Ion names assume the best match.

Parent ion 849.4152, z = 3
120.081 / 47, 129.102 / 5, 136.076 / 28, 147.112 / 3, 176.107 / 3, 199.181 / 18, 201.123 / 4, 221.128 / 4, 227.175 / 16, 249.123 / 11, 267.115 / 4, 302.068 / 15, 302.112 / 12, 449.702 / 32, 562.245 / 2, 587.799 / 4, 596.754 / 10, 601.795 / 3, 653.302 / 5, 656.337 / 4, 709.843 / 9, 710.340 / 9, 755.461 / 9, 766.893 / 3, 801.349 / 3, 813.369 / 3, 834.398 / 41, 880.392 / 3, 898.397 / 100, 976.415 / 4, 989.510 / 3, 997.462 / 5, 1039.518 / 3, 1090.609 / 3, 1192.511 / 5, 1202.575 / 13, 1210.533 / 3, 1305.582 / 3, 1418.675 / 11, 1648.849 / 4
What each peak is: 147.112 y1 +K, 801.349 y7, 898.397 y8 +P, 449.702 y8²⁺, 997.462 y9 +V, 227.175 b2 +IL, 1039.518 b9, 1202.575 b10 +Y, 601.795 b10²⁺, 1648.849 b14, 129.102 y1-H2O, 834.398 y8-CH4SO, 880.392 y8-H2O, 1418.675 b12-H2O, 709.843 b12-H2O²⁺, 199.181 a2, 201.123 internal SL, 120.081 F immonium, 136.076 Y immonium, 710.340 b12-H2O²⁺ 13C
ID: ILPVHYSDNYFSLVPGESM[+15.9949]SFK (confidence 90%)
PTMs: oxidation on M19
Monoisotopic mass: 2545.2199 Da
Error: +1.5 ppm
Share of listed intensity explained: 76%
Backbone bonds with an ion: 7 of 21
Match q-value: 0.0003
Observed mass: 2545.224 Da
Order taken from the database: P3-N9, F11-L13, G16-F21

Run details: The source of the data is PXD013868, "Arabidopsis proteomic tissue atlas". The sample was taken from Arabidopsis thaliana. The sample: strain: Columbia-0; genotype: wild type. The enzyme used for digestion was trypsin. Fragmentation was carried out by HCD, with Q Exactive HF as the instrument.